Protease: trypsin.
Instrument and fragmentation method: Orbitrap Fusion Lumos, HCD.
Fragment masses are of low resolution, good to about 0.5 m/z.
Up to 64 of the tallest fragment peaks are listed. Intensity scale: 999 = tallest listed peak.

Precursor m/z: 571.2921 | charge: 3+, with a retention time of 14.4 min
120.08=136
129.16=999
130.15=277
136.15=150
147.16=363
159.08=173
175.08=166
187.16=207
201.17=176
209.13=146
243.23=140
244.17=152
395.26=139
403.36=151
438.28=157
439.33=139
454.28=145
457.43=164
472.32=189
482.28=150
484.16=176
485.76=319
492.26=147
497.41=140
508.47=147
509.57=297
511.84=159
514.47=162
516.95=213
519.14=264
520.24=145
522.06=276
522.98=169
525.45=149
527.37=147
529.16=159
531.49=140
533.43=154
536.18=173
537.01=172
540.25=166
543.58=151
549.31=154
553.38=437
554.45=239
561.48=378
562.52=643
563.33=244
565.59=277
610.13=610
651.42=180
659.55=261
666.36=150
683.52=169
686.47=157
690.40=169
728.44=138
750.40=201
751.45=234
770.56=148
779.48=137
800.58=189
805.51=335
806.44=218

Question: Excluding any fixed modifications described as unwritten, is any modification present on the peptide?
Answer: No modifications to list.

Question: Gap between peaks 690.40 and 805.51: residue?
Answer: A residue mass of 115.03, that of aspartate (D), matches the observed gap of 115.11.

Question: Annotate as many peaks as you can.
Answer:
y1-18: 129.16
y1: 147.16
a2: 159.08
b2: 187.16
b4: 395.26
b9^2: 454.28
y12^3: 485.76
b10^2: 511.84
y4: 561.48
p-18^3: 565.59
y10^2: 610.13
y11^2: 659.55
b7: 666.36
y5: 690.40
b8: 779.48
y6: 805.51
y6 M+1: 806.44

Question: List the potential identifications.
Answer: DAAHVTALKDEEERK
Posterior probability: 99%